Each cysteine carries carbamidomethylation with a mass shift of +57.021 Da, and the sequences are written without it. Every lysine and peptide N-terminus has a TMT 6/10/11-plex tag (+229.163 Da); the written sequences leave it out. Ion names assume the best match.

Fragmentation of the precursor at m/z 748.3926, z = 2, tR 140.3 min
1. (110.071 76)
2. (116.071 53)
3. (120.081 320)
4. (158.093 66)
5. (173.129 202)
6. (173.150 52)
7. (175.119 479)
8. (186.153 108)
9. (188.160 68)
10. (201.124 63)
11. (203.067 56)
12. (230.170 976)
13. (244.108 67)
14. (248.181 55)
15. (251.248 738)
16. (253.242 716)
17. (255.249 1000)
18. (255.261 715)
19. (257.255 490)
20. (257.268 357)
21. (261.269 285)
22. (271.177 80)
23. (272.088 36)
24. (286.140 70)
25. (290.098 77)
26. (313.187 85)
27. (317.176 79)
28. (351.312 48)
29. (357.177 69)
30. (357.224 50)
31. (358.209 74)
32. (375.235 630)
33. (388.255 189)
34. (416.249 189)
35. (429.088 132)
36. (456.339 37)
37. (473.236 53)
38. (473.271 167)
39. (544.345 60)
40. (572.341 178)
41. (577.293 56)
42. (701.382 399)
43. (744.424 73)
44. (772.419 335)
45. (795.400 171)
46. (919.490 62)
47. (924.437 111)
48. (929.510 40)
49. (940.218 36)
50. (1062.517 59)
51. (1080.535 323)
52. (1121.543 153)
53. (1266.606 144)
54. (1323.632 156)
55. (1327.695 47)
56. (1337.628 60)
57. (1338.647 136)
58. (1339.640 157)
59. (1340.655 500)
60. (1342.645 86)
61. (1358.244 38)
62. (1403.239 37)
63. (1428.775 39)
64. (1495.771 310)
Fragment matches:
  120.081 imm F
  158.093 y_1-NH3
  175.119 y_1
  230.170 whole tag
  271.177 y_2-NH3
  272.088 int SDS-H2O
  286.140 int GVE
  290.098 int SDS
  357.177 int GVEA
  357.224 y_3-H2O
  358.209 y_3-NH3
  375.235 y_3
  388.255 a_1
  416.249 b_1
  473.236 y_4-NH3
  473.271 b_2
  544.345 a_3
  572.341 b_3
  577.293 y_5
  701.382 b_4
  744.424 a_5
  772.419 b_5
  795.400 y_7
  919.490 b_6
  924.437 y_8
  1062.517 y_10-H2O
  1080.535 y_10
  1121.543 b_8
  1495.771 p
Top candidate: WGVEAFSDSLR (99%)
Chemical formula: C65[13C]4H103N16[15N]O20
Intensity explained: 46%
Precursor neutral mass: 1494.771 Da
Order not shown by the fragments: S7-D8, S9-L10

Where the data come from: In terms of species, the sample is from Cyprinodon variegatus. The sample: run type: fraction series; material: liver; sex: male; TMT mix: 5 ethinyl estradiol 100 ng/L pools and 5 solvent control (DMSO) pools; time: 7 days exposure. Proteolysis: trypsin. Instrument used: LTQ Orbitrap Elite.